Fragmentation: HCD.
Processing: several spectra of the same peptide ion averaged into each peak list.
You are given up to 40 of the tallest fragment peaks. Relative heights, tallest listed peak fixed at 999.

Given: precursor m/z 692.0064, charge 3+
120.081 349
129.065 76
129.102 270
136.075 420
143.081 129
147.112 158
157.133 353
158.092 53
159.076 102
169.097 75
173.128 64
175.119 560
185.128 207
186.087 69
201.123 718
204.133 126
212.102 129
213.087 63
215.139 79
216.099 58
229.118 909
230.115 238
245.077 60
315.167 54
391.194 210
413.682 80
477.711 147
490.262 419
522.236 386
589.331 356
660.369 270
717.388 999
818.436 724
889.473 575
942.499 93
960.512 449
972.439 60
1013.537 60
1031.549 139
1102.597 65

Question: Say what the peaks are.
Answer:
mz,ion
175.119,y1+
391.194,y3+
490.262,y4+
589.331,y5+
660.369,y6+
717.388,y7+
818.436,y8+
889.473,y9+
960.512,y10+
1031.549,y11+
1102.597,y12+
229.118,b2+
158.092,y1-NH3+
942.499,y10-H2O+
1013.537,y11-H2O+
201.123,a2+
129.065,GA internal
143.081,AA internal
159.076,GT internal
212.102,TQ-H2O internal
230.115,TQ internal
245.077,DE internal
315.167,AAAT internal

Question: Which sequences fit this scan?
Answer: VEVDENGTQAAAATGAVVSER, near certain

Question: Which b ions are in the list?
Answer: b2.

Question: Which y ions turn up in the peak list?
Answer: y1, y3, y4, y5, y6, y7, y8, y9, y10, y11 and y12.